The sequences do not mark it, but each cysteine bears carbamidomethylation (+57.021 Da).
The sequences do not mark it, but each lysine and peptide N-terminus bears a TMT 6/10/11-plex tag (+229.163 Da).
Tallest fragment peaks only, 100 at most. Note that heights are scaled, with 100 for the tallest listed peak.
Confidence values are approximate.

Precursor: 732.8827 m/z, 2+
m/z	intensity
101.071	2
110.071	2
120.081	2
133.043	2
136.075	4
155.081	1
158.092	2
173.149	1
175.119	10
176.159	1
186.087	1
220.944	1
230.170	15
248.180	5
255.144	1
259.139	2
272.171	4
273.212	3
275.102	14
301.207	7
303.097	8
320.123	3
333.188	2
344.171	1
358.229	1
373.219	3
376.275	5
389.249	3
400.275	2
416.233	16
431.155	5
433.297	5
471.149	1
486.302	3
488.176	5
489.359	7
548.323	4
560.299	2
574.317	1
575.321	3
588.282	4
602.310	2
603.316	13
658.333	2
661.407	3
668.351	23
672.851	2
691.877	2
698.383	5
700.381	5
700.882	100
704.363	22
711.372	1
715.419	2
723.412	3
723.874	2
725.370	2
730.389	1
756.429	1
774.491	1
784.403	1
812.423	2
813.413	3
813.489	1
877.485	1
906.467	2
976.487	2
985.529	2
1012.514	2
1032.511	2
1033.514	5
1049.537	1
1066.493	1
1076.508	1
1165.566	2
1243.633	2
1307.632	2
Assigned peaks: y(1) +R = 175.12, y(3) +LT = 389.25, y(7) = 877.49, b(1) +A = 301.21, b(2) +D = 416.23, b(4) +GD = 588.28, b(8) = 1076.51, y(1)-NH3 = 158.09, y(2)-NH3 = 259.14, y(9)-CH4SO = 985.53, y(9)-NH3 = 1032.51, b(6)-CH4SO = 784.40, b(8)-CH4SO = 1012.51, a(1) = 273.21, p-CH4SO²⁺ = 700.88, p-H2O²⁺ = 723.87, cleaved tag = 230.17
Best hit: ADGDM[+15.9949]IVELTR [0.90]
Mods: oxidation on M5
Chemical formula: C58[13C]4H106N15[15N]O22S
Theoretical neutral mass: 1463.7493 Da
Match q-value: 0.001
From protein: Formate dehydrogenase-N subunit alpha (fdnG, A0A6P1ZH23)
Neutral mass: 1463.751 Da
Order not fixed by the main ion series: G3-D4, M5-E8, L9-T10

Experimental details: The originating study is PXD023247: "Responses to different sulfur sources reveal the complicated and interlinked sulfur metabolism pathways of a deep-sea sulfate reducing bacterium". The specimen is from Oceanidesulfovibrio marinus. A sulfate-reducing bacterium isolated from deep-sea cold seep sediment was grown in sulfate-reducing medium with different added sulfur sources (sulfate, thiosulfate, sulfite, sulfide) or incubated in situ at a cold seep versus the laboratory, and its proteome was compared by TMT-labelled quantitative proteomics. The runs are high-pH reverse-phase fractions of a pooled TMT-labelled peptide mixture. The proteins underwent trypsin digestion. Tandem mass spectra were obtained on Q Exactive Plus by means of HCD fragmentation.